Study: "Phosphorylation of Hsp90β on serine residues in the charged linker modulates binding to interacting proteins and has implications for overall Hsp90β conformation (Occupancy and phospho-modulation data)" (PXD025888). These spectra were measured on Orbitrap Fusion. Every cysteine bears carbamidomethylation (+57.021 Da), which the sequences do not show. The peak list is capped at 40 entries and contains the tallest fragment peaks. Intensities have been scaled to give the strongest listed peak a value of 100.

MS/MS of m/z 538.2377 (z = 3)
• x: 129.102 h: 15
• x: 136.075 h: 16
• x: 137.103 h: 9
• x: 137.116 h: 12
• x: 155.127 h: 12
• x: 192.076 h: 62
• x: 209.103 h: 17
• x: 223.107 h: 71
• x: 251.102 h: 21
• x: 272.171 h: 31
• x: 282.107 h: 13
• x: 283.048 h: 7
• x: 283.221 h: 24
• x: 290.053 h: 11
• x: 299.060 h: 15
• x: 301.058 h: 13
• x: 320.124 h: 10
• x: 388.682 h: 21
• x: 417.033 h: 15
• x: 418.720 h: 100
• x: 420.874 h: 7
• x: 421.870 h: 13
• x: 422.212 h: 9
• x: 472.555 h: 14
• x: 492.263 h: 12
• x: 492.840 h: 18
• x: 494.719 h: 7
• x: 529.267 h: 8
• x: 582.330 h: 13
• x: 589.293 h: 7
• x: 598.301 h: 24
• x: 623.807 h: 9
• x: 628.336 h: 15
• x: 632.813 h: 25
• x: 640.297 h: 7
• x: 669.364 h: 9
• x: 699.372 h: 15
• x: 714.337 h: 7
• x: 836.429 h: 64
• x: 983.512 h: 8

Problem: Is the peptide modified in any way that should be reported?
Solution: Yes, namely phosphorylation on S3 and a heavy SILAC label on K14.

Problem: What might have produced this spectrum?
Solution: SYS[+79.9663]PDGKESPSDKK[+8.0142]
Posterior probability: 0.99

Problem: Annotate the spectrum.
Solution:
Imm-Y: 136.075
y1-H2O: 137.116
y1: 155.127
a2: 223.107
b2: 251.102
y2: 283.221
b3-H3PO4: 320.124
y9++: 492.263
y5: 582.330
y11-H2O++: 589.293
y11++: 598.301
y12-H3PO4++: 632.813
y6: 669.364
y13-H3PO4++: 714.337
y9: 983.512

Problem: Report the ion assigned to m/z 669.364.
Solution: The peak at m/z 669.364 belongs to y6, i.e. the last 6 residues (SPSDKK), charge 1+.

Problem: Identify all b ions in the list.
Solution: b2.